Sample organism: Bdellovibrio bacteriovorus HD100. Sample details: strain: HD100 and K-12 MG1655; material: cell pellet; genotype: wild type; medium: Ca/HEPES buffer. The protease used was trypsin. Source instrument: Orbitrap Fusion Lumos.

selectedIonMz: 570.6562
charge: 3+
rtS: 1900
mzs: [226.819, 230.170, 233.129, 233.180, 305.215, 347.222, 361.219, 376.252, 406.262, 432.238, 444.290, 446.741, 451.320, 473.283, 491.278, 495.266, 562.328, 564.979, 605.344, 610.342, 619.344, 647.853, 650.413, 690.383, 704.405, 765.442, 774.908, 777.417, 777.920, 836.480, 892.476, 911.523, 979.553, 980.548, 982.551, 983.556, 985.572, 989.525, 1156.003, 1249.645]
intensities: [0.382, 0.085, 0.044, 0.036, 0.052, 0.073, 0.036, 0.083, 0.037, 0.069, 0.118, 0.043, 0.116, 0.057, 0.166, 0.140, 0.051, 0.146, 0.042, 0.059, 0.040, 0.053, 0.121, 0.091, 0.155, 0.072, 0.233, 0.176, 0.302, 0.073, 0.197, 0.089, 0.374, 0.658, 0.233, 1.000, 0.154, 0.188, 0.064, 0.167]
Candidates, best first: {"(tmtpro)-RPYPPGQHGLQR": 0.99}
Modified residues: a TMTpro tag on the N-terminus
Elemental formula: C70[13C]7H121N23[15N]2O19
Monoisotopic mass: 1708.9446 Da
Error: +1.3 ppm
Bonds covered: 6 of 11
Source protein: Small ribosomal subunit protein uS4B (rpsD2, Q6MIP0)
Organism: Bdellovibrio bacteriovorus
Precursor neutral mass: 1708.947 Da
Residues the ladder does not order: P2-Y3, P5-Q7, L10-R12
Peaks accounted for:
892.476: y8
989.525: y9
1249.645: y11
564.979: p-NH3 3+
495.266: y9 2+
610.342: y5
473.283: y4
647.853: b9 2+
305.215: intact tag
446.741: y8 2+
619.344: b8 2+
361.219: b3 2+